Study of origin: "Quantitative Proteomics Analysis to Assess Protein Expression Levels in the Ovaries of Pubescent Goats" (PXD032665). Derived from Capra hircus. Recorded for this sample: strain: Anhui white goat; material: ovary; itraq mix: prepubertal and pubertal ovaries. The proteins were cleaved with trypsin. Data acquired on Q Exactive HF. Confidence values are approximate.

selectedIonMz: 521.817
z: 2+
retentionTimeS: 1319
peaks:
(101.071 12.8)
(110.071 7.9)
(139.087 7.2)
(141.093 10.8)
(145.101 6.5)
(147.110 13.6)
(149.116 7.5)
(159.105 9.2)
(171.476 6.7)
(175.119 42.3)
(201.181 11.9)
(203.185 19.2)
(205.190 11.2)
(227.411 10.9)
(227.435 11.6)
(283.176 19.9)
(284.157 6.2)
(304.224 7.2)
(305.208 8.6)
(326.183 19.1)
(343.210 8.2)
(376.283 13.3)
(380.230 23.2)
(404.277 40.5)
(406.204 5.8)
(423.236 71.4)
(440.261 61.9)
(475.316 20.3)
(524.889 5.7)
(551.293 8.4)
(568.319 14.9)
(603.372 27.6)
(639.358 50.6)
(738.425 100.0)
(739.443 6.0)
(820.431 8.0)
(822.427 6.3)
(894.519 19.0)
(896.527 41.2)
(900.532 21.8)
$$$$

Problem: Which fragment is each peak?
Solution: Imm-Q = 101.071 | y1 = 175.119 | y3-NH3 = 326.183 | y3 = 343.210 | a1 = 376.283 | b1 = 404.277 | y4-NH3 = 423.236 | y4 = 440.261 | b2 = 475.316 | y5-NH3 = 551.293 | y5 = 568.319 | b3 = 603.372 | y6 = 639.358

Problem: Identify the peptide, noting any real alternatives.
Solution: (itraq8)-VAQPPAR 0.98

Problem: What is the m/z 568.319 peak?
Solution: Identity of m/z 568.319: y5 - the last 5 residues (QPPAR), charge 1+.

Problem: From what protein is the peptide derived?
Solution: Ubiquitin carboxyl-terminal hydrolase (MINDY1, A0A452F390), residues 431 to 437.

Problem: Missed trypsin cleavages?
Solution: Count: 0.